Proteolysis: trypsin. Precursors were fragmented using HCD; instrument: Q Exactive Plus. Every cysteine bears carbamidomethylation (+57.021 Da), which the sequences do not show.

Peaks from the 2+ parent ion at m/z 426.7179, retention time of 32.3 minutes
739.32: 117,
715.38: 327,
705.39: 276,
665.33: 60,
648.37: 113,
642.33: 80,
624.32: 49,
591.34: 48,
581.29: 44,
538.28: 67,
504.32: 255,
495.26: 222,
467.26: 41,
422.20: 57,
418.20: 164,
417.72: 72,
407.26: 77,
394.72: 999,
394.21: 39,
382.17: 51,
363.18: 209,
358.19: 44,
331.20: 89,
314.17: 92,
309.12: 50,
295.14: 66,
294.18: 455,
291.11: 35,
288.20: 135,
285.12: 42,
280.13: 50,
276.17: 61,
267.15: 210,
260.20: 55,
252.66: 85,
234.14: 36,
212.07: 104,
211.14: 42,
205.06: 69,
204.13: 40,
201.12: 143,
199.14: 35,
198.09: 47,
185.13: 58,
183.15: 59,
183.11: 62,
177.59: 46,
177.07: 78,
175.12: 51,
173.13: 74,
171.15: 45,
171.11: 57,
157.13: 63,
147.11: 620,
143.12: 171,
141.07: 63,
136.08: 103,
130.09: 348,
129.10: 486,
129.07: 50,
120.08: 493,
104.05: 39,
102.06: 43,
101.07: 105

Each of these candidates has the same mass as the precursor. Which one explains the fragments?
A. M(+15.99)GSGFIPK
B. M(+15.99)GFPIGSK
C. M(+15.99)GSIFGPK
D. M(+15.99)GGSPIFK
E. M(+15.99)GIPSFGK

Chosen: D (M(+15.99)GGSPIFK).

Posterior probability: 0.99
Fragment ions: 147.11 -> y1 +K | 294.18 -> y2 +F | 407.26 -> y3 +I | 504.32 -> y4 +P | 252.66 -> y4^2+ | 648.37 -> y6 +GS | 705.39 -> y7 +G | 205.06 -> b2 +M(+15.99)G | 129.10 -> y1-18 | 130.09 -> y1-17 | 276.17 -> y2-18 | 141.07 -> b2-64 | 198.09 -> b3-64 | 285.12 -> b4-64 | 382.17 -> b5-64 | 495.26 -> b6-64 | 642.33 -> b7-64 | 177.07 -> a2 | 394.72 -> precursor-64^2+ | 418.20 -> precursor-17^2+ | 104.05 -> immonium M | 120.08 -> immonium F